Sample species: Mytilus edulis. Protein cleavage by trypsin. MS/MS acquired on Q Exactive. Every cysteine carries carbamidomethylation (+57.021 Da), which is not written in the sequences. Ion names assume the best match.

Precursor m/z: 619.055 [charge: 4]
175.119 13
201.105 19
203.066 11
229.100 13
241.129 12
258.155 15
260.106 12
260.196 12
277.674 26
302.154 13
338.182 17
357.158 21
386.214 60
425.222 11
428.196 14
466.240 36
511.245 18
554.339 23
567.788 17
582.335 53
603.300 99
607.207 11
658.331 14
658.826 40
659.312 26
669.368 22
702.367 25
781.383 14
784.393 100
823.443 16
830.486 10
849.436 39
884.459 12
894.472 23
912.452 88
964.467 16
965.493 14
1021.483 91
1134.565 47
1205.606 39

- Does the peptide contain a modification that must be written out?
  No.

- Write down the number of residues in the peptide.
  Residues: 21.

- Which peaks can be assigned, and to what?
  175.119 -> y1, 338.182 -> y2, 466.240 -> y3, 603.300 -> y4, 302.154 -> y4++, 702.367 -> y5, 849.436 -> y6, 425.222 -> y6++, 964.467 -> y7, 1021.483 -> y8, 511.245 -> y8++, 1134.565 -> y9, 567.788 -> y9++, 1205.606 -> y10, 781.383 -> y13++, 258.155 -> b2, 386.214 -> b3, 582.335 -> b5, 669.368 -> b6, 784.393 -> b7, 912.452 -> b8, 658.331 -> y11-H2O++, 658.826 -> y11-NH3++, 241.129 -> b2-NH3, 554.339 -> a5, 884.459 -> a8, 201.105 -> internal PM-CO, 203.066 -> internal SD, 229.100 -> internal PM, 260.106 -> internal MQ, 357.158 -> internal QPM, 428.196 -> internal PMQA

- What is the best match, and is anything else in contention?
  TRQPVSDQPMQALGDFVHQYR (99%)